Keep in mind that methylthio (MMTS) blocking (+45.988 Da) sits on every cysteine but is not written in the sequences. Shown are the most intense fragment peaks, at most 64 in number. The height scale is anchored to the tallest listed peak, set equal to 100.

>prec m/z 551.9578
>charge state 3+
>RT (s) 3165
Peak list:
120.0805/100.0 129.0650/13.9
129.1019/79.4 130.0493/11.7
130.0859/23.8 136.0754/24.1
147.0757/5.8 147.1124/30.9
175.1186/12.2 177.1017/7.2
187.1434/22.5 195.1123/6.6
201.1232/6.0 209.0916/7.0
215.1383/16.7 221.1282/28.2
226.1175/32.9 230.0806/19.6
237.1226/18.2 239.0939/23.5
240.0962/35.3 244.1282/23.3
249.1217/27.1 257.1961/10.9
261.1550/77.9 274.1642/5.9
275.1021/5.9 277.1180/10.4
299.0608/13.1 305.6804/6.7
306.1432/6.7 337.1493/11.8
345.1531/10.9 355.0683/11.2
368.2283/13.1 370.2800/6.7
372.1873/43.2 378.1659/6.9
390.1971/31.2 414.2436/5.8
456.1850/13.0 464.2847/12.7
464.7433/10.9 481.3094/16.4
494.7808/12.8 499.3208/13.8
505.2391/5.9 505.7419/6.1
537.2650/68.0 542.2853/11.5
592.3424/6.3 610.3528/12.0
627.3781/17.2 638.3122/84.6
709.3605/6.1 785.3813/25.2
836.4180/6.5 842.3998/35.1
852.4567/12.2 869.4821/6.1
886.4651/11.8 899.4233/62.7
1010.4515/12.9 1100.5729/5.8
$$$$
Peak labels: 147.1124 [y1]; 261.1550 [y2]; 390.1971 [y3]; 537.2650 [y4]; 638.3122 [y5]; 785.3813 [y6]; 842.3998 [y7]; 899.4233 [y8]; 257.1961 [b2]; 129.1019 [b2(2+)]; 370.2800 [b3]; 499.3208 [b4]; 627.3781 [b5]; 869.4821 [b8]; 130.0859 [y1-NH3]; 244.1282 [y2-NH3]; 372.1873 [y3-H2O]; 1010.4515 [y9-NH3]; 505.2391 [y9-H2O(2+)]; 481.3094 [b4-H2O]; 610.3528 [b5-NH3]; 305.6804 [b5-NH3(2+)]; 852.4567 [b8-NH3]; 1100.5729 [b10-NH3]; 221.1282 [int FT-CO]; 249.1217 [int FT]; 277.1180 [int FE]; 306.1432 [int GFT]; 378.1659 [int TFE]; 120.0805 [immonium F]; 505.7419 [y9-H2O(2+) isotope]
Putative IDs:
1. KKIEQQGGFTFENK: 0.99
Chemical formula: C74H116N20O23
Calculated monoisotopic mass: 1652.8522 Da
Precursor mass error: -0.4 ppm
Explained intensity: 67%
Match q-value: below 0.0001
Protein match: Importin-8 (IPO8, O15397)
Location: 1009-1022
Taxon: Homo sapiens
Neutral mass: 1652.852 Da

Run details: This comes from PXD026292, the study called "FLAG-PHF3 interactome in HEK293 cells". This one is from Homo sapiens. Conditions of this sample: strain: HEK293T; material: cells (anti-FLAG immunoprecipitate); treatment: empty vector control; time: 48 h after transfection; extract: glycine eluate, trypsin digest. The sample was digested using trypsin. Data were collected with HCD fragmentation on Q Exactive.